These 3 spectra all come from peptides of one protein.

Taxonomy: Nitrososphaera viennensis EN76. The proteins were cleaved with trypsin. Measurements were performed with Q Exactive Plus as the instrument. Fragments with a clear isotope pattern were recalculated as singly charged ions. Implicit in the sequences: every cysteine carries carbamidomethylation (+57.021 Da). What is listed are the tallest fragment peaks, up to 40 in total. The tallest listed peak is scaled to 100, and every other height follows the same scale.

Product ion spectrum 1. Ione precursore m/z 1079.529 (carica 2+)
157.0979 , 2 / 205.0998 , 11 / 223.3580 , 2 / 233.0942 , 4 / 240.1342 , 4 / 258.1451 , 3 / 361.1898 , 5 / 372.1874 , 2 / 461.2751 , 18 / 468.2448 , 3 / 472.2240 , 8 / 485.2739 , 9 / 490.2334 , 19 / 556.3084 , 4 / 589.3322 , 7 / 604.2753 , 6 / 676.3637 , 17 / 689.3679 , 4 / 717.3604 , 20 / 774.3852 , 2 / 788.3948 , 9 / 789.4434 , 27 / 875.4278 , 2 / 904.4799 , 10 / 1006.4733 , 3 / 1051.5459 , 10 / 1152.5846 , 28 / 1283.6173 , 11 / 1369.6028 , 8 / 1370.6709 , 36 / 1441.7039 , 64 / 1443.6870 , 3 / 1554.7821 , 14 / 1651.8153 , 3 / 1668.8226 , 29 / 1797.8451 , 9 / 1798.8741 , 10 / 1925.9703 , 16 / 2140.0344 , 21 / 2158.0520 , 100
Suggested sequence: TMKENLASMTFDLSQGKEK
Match confidence: very strong, 99%
Also possible: nothing close
Peak assignments:
157.0979 , 2 unassigned / 205.0998 , 11 a2 / 223.3580 , 2 unassigned / 233.0942 , 4 b2 / 240.1342 , 4 unassigned / 258.1451 , 3 y2-H2O / 361.1898 , 5 b3 / 372.1874 , 2 internal KEN / 461.2751 , 18 y4 / 468.2448 , 3 unassigned / 472.2240 , 8 b4-H2O / 485.2739 , 9 internal KENL / 490.2334 , 19 b4 / 556.3084 , 4 unassigned / 589.3322 , 7 y5 / 604.2753 , 6 b5 / 676.3637 , 17 y6 / 689.3679 , 4 a6 / 717.3604 , 20 b6 / 774.3852 , 2 unassigned / 788.3948 , 9 b7 / 789.4434 , 27 y7 / 875.4278 , 2 b8 / 904.4799 , 10 y8 / 1006.4733 , 3 b9 / 1051.5459 , 10 y9 / 1152.5846 , 28 y10 / 1283.6173 , 11 y11 / 1369.6028 , 8 b12 / 1370.6709 , 36 y12 / 1441.7039 , 64 y13 / 1443.6870 , 3 unassigned / 1554.7821 , 14 y14 / 1651.8153 , 3 y15-NH3 / 1668.8226 , 29 y15 / 1797.8451 , 9 y16 / 1798.8741 , 10 unassigned / 1925.9703 , 16 y17 / 2140.0344 , 21 unassigned / 2158.0520 , 100 p

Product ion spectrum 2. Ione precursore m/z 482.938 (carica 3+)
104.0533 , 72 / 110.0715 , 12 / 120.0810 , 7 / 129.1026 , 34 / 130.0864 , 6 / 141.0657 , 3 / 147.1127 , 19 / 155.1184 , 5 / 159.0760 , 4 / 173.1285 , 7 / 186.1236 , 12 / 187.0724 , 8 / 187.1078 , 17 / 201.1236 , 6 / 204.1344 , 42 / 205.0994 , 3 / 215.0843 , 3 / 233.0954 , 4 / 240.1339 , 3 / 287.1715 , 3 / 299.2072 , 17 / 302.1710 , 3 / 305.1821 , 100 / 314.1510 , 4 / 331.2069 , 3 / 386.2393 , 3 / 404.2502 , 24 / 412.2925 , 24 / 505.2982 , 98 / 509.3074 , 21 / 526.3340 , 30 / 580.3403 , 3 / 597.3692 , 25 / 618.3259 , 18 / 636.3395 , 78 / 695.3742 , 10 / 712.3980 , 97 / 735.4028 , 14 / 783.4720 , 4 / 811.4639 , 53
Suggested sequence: KGLLNADVMTVTGK
Match confidence: very strong, 99%
Also possible: nothing close
Peak assignments:
104.0533 , 72 imm M / 110.0715 , 12 unassigned / 120.0810 , 7 unassigned / 129.1026 , 34 y1-H2O / 130.0864 , 6 y1-NH3 / 141.0657 , 3 internal TG-H2O / 147.1127 , 19 y1 / 155.1184 , 5 unassigned / 159.0760 , 4 internal TG / 173.1285 , 7 internal TV-CO / 186.1236 , 12 b2 / 187.0724 , 8 internal AD / 187.1078 , 17 y2-NH3 / 201.1236 , 6 internal TV / 204.1344 , 42 y2 / 205.0994 , 3 internal MT-CO / 215.0843 , 3 internal MT-H2O / 233.0954 , 4 internal MT / 240.1339 , 3 unassigned / 287.1715 , 3 y3-H2O / 299.2072 , 17 b3 / 302.1710 , 3 internal TVT / 305.1821 , 100 y3 / 314.1510 , 4 unassigned / 331.2069 , 3 unassigned / 386.2393 , 3 y4-H2O / 404.2502 , 24 y4 / 412.2925 , 24 b4 / 505.2982 , 98 y5 / 509.3074 , 21 b5-NH3 / 526.3340 , 30 b5 / 580.3403 , 3 b6-NH3 / 597.3692 , 25 b6 / 618.3259 , 18 y6-H2O / 636.3395 , 78 y6 / 695.3742 , 10 b7-NH3 / 712.3980 , 97 b7 / 735.4028 , 14 y7 / 783.4720 , 4 a8 / 811.4639 , 53 b8

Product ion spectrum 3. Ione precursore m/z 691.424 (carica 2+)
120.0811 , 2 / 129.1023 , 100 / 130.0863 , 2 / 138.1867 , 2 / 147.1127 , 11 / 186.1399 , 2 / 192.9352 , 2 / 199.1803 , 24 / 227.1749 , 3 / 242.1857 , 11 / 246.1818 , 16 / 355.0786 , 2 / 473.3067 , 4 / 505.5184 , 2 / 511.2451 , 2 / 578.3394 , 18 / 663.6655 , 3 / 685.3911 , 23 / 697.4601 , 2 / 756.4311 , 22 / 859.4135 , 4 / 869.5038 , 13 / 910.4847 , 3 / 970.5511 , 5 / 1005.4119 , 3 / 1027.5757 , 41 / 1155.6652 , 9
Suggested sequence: ILKGTLAPDGAVVK
Match confidence: very strong, 99%
Also possible: nothing close
Peak assignments:
120.0811 , 2 unassigned / 129.1023 , 100 y1-H2O / 130.0863 , 2 y1-NH3 / 138.1867 , 2 unassigned / 147.1127 , 11 y1 / 186.1399 , 2 unassigned / 192.9352 , 2 unassigned / 199.1803 , 24 a2 / 227.1749 , 3 b2 / 242.1857 , 11 internal LK / 246.1818 , 16 y2 / 355.0786 , 2 unassigned / 473.3067 , 4 y5 / 505.5184 , 2 unassigned / 511.2451 , 2 unassigned / 578.3394 , 18 y12++ / 663.6655 , 3 unassigned / 685.3911 , 23 y7 / 697.4601 , 2 b7 / 756.4311 , 22 y8 / 859.4135 , 4 unassigned / 869.5038 , 13 y9 / 910.4847 , 3 unassigned / 970.5511 , 5 y10 / 1005.4119 , 3 unassigned / 1027.5757 , 41 y11 / 1155.6652 , 9 y12

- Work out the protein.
  Dihydroxy-acid dehydratase (ilvD, A0A060HN71).

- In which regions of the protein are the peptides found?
  KGLLNADVMTVTGK (332-345), TMKENLASMTFDLSQGKEK (346-364), ILKGTLAPDGAVVK (381-394).

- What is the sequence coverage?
  Covered: 47 of 559 residues = 8%.